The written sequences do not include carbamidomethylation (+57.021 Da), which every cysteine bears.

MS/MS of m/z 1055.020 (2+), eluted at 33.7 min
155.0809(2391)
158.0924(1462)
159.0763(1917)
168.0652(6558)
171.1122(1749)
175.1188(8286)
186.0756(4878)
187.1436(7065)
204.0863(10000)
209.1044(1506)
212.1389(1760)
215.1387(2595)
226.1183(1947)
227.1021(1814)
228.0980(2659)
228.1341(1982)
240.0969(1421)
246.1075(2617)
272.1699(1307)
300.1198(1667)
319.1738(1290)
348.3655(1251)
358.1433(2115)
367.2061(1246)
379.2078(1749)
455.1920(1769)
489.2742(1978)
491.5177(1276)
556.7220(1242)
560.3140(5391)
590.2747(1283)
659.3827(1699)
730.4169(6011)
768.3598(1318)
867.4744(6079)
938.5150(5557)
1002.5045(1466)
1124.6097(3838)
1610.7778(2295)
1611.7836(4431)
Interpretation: SASVGPPMEESVAHAVAAVGSR (0.99)
Calculated monoisotopic mass: 2108.0321 Da
Cleavages seen: 12 of 21
Protein match: Multiple epidermal growth factor-like domains protein 8 (MEGF8, Q7Z7M0)
Location: 1831-1852
Protein's organism: Homo sapiens
Stretches of unproven order: S1-A2, V4-P6, P7-E10, S11-V12, A18-V19, G20-S21
Fragment ions: 155.0809 internal-GP, 158.0924 y1-NH3, 159.0763 b2, 171.1122 internal-VA, 175.1188 y1, 209.1044 internal-AH, 228.0980 b3-H2O, 228.1341 internal-AVG, 246.1075 b3, 319.1738 y3, 358.1433 internal-PME, 379.2078 internal-VAHA, 455.1920 internal-PPME, 489.2742 y5, 560.3140 y6, 659.3827 y7, 730.4169 y8, 867.4744 y9, 938.5150 y10, 1002.5045 y21-H2O^2+, 1124.6097 y12, 1610.7778 y16, 1611.7836 y16 isotope

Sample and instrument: Taxonomy: Homo sapiens. Sample conditions: material: urinary exosomes. Digestion: trypsin. Fragment ions were generated by HCD.